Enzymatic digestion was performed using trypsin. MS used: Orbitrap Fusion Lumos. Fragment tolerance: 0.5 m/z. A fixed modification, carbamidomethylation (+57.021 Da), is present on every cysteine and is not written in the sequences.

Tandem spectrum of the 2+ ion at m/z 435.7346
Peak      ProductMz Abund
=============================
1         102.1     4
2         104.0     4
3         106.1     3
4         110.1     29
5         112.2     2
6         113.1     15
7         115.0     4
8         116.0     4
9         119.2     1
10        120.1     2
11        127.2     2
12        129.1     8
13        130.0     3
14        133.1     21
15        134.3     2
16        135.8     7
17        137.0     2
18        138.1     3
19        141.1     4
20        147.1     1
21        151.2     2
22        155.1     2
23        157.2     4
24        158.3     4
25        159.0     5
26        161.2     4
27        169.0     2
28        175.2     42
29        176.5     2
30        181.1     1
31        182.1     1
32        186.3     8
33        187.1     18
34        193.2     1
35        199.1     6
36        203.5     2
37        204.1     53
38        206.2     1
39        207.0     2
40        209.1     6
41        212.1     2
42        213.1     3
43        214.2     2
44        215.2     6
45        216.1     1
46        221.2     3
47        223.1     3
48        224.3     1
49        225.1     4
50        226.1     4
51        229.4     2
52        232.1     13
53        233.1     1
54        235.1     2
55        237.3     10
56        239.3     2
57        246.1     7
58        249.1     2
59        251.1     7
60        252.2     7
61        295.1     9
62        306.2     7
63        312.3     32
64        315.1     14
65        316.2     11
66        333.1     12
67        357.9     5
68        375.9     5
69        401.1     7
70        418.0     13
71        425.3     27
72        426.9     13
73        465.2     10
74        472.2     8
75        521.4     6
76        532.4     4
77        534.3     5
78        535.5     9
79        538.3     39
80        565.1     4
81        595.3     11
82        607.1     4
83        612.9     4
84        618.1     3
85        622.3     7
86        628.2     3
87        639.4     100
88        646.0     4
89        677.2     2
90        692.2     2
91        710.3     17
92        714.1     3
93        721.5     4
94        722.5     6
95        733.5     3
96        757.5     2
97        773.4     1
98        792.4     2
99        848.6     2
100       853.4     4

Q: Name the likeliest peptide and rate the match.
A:
* CATLLHR: 0.99

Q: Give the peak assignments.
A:
m/z 110.1: imm(H)
m/z 133.1: a1
m/z 157.2: y1-H2O
m/z 175.2: y1
m/z 204.1: a2
m/z 232.1: b2
m/z 295.1: y2-NH3
m/z 312.3: y2
m/z 315.1: b3-H2O
m/z 333.1: b3
m/z 425.3: y3
m/z 426.9: p-H2O++
m/z 521.4: y4-NH3
m/z 538.3: y4
m/z 639.4: y5
m/z 710.3: y6

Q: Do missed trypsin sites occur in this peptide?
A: Zero missed sites.

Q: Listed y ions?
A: y1, y2, y3, y4, y5 and y6.

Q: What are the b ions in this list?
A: b2 and b3.

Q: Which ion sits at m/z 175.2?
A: m/z 175.2 corresponds to y1, i.e. the last residue (R), charge 1+.